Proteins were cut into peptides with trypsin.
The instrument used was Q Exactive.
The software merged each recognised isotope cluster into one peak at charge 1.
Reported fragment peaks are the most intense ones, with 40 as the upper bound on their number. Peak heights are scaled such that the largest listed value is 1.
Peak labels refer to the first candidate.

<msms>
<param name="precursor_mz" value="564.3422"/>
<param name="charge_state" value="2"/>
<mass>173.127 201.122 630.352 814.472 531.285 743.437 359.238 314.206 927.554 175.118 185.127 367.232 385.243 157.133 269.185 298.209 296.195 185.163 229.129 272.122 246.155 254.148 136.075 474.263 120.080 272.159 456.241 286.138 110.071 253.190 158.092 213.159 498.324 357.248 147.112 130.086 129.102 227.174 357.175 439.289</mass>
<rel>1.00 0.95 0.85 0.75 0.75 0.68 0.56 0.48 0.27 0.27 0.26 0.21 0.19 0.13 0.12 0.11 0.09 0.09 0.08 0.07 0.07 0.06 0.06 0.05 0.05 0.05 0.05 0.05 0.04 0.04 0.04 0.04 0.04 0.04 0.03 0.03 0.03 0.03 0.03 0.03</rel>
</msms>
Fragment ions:
- 175.118: y_1 +R
- 246.155: y_2 +A
- 359.238: y_3 +I
- 474.263: y_4 +D
- 531.285: y_5 +G
- 630.352: y_6 +V
- 743.437: y_7 +L
- 814.472: y_8 +A
- 927.554: y_9 +L
- 201.122: b_2 +SL
- 314.206: b_3 +L
- 385.243: b_4 +A
- 498.324: b_5 +L
- 158.092: y_1-NH3
- 229.129: y_2-NH3
- 296.195: b_3-H2O
- 367.232: b_4-H2O
- 173.127: a_2
- 357.248: a_4
- 157.133: int(LA-CO)
- 185.127: int(LA)
- 185.163: int(LV-CO)
- 213.159: int(LV)
- 227.174: int(LL)
- 272.122: int(VGD)
- 286.138: int(GDI)
- 298.209: int(LLA)
- 357.175: int(GDIA)
Peptide: SLLALVGDIAR
Probability correct: 0.99
Mods: none; Molecular formula: C50H90N14O15; Monoisotopic mass: 1126.6710 Da; Mass error: -1.0 ppm; Share of listed intensity explained: 93%; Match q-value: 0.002